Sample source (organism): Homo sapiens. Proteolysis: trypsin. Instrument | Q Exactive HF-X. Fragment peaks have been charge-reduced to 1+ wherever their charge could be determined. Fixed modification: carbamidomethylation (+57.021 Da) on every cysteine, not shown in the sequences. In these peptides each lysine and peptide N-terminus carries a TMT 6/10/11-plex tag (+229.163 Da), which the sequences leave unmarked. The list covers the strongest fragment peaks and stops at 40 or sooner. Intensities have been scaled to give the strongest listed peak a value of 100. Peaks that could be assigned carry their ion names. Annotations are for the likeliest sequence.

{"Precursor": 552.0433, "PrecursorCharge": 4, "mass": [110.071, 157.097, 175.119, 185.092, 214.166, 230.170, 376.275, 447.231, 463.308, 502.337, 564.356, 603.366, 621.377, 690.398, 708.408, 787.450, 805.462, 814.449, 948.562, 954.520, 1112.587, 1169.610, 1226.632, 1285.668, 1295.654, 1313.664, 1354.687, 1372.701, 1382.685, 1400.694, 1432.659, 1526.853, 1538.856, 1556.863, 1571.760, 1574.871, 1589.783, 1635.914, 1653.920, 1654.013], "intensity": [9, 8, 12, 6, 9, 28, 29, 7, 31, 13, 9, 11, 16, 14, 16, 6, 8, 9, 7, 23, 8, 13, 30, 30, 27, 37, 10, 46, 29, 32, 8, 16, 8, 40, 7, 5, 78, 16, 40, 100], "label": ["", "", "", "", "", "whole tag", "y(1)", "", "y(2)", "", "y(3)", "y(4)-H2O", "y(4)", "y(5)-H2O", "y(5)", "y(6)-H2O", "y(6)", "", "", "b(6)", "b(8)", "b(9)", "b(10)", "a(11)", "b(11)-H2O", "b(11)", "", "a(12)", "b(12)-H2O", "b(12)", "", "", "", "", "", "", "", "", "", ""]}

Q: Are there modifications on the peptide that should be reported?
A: No, none.

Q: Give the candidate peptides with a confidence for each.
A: VQRPEDASGGSSPSGTSK (firm)

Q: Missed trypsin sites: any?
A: No.

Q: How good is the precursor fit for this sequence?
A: m/z calculated: 552.0432. Resulting error: +0.1 ppm.